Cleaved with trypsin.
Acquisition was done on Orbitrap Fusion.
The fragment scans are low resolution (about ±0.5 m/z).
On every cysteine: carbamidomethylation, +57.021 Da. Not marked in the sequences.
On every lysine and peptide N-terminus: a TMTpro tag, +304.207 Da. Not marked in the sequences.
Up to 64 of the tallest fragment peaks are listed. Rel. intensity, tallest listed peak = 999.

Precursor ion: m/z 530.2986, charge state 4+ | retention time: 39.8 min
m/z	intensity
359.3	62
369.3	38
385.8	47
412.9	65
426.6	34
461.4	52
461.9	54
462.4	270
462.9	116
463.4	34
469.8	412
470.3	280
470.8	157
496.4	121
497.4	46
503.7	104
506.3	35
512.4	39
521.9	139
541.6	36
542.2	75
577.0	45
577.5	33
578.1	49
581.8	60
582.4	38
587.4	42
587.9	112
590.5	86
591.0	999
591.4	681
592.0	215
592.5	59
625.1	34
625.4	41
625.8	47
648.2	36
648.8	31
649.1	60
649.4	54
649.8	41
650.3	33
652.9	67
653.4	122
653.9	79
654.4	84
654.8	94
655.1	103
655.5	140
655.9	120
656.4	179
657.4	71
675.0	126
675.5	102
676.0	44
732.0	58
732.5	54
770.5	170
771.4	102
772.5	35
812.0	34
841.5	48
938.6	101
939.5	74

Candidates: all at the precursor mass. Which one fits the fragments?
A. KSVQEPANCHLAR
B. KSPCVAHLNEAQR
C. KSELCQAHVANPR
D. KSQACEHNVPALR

A
A count of matched b and y ions gives 20 for A, 12 for B, 8 for C and 11 for D.

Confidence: 0.99
Assigned peaks: 591.0 (b5^2), 469.8 (y8^2), 462.4 (b3^2), 656.4 (y5), 770.5 (y6), 675.0 (b7^2), 496.4 (y4), 771.4 (y6+i), 938.6 (y8), 939.5 (y8+i), 657.4 (y5+i), 359.3 (y3), 732.0 (b8^2), 841.5 (y7), 385.8 (y6^2), 497.4 (y4+i), 812.0 (b9^2)